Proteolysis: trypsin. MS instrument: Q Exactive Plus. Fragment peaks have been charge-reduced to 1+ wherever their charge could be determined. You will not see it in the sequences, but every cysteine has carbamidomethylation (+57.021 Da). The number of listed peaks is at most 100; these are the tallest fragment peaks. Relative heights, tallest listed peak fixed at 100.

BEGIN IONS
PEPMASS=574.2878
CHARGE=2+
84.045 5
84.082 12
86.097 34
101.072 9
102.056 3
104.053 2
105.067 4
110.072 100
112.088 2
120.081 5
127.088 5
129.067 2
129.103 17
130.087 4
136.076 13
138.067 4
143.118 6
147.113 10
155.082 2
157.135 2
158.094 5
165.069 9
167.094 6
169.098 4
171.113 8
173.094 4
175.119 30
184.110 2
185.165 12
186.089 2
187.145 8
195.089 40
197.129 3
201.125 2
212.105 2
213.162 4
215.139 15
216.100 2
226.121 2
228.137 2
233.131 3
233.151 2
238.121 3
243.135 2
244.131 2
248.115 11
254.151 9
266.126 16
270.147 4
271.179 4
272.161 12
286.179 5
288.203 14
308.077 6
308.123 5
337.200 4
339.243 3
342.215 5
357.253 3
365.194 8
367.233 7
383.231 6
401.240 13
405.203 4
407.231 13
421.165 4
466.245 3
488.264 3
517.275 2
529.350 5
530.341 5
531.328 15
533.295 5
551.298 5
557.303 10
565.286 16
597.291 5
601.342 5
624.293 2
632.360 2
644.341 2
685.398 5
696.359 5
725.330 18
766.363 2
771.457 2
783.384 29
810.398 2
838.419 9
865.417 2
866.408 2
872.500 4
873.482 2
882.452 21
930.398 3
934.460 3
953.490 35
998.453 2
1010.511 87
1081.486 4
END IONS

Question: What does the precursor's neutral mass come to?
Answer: Subtract 1.00728 from the m/z and multiply the result by 2: 1146.561 Da.

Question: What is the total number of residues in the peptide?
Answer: 10 residues long.

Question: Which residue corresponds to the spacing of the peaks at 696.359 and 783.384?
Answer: The residue mass of serine (S) is 87.032, which matches the gap of 87.025.

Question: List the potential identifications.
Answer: HGAVSVMQYR
Confidence in the match: very high, 99%

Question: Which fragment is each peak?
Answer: 175.119 = y1, 466.245 = y3, 696.359 = y5, 783.384 = y6, 882.452 = y7, 953.490 = y8, 1010.511 = y9, 195.089 = b2, 266.126 = b3, 365.194 = b4, 551.298 = b6, 810.398 = b8, 158.094 = y1-NH3, 766.363 = y6-NH3, 248.115 = b3-H2O, 167.094 = a2, 337.200 = a4, 565.286 = precursor-H2O++, 129.067 = internal-GA, 143.118 = internal-AV-CO, 171.113 = internal-AV, 228.137 = internal-GAV, 286.179 = internal-VSV, 84.045 = Imm-Q-NH3, 101.072 = Imm-Q, 104.053 = Imm-M, 110.072 = Imm-H, 112.088 = Imm-R-NH3, 136.076 = Imm-Y

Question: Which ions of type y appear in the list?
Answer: y1, y3, y5, y6, y7, y8 and y9.

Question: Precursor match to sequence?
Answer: The error is +0.6 ppm relative to the theoretical m/z of 574.2875.

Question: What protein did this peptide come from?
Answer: Glutamate--tRNA ligase (gltX, A0A4Q2EBA6), residues 242 to 251 (shared; other genes: 1).